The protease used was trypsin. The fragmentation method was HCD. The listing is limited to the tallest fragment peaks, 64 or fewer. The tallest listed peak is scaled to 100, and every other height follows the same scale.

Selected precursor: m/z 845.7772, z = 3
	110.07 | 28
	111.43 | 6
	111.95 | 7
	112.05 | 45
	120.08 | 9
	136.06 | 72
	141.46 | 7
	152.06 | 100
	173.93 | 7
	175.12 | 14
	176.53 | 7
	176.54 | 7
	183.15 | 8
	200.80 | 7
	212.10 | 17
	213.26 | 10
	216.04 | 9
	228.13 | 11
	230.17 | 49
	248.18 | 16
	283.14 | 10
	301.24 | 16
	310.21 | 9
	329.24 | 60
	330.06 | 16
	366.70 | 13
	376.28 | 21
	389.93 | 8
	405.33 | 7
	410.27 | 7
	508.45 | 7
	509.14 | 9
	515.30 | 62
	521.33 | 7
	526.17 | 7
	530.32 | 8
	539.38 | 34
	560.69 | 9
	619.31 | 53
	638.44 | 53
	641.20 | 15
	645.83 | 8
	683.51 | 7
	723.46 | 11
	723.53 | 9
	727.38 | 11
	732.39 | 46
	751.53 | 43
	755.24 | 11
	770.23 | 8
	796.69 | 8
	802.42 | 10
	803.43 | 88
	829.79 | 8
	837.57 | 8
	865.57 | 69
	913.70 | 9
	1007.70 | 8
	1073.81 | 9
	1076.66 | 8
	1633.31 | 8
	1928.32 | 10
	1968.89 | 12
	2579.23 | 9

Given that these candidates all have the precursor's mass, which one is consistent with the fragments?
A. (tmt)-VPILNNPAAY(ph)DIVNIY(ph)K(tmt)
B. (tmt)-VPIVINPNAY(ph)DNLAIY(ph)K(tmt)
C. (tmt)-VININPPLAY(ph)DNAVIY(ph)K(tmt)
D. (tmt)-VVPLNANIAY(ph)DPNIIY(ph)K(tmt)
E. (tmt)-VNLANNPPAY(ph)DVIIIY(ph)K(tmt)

B
How many b and y ions match? 6 for A, 11 for B, 5 for C, 6 for D and 5 for E.

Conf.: confident
Matched peaks:
803.43,y4+
865.57,b6+
329.24,b1+
638.44,b4+
619.31,y2+
230.17,tag ion
732.39,y3+
751.53,b5+
539.38,b3+
376.28,y1+
301.24,a1+
641.20,internal PNAY(ph)D
366.70,y3++
755.24,internal PNAY(ph)DN
283.14,internal PNA
723.53,a5+
216.04,Imm-Y(ph)
310.21,internal PIV
1076.66,b8+
526.17,internal PNAY(ph)